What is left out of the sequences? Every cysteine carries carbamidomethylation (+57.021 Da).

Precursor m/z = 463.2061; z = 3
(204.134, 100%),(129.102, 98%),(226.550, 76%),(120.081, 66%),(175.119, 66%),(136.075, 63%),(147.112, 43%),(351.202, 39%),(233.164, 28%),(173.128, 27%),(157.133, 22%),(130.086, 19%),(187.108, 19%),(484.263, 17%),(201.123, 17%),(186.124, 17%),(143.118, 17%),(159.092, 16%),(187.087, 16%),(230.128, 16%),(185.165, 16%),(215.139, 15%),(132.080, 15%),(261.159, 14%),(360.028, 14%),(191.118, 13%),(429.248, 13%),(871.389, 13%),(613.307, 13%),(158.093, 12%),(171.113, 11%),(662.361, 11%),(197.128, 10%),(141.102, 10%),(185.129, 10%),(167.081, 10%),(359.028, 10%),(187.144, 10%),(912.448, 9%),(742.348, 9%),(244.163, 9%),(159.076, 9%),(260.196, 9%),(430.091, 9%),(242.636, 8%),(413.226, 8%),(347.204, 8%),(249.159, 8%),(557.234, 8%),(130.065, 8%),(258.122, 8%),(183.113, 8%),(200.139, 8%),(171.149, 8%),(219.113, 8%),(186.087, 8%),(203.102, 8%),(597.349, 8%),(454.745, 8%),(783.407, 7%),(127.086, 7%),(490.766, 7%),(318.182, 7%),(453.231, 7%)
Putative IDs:
1) AWQMEEEATHR | near certain
Chemical formula: C58H86N18O20S; Monoisotopic mass: 1386.5986 Da; Share of listed intensity explained: 16%; Backbone bonds with an ion: 7 of 10; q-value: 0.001; Measured neutral mass: 1386.596 Da
Ion assignments: 158.093 (y1-NH3), 159.092 (W immonium), 175.119 (y1), 230.128 (a2), 242.636 (y4++), 258.122 (b2), 413.226 (y3), 484.263 (y4), 557.234 (y9-NH3++), 613.307 (y5), 742.348 (y6), 871.389 (y7)

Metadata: Conditions of this sample: material: tomb wall material. Proteolysis: trypsin. The mass spectrometer used for acquisition was Orbitrap Exploris 480.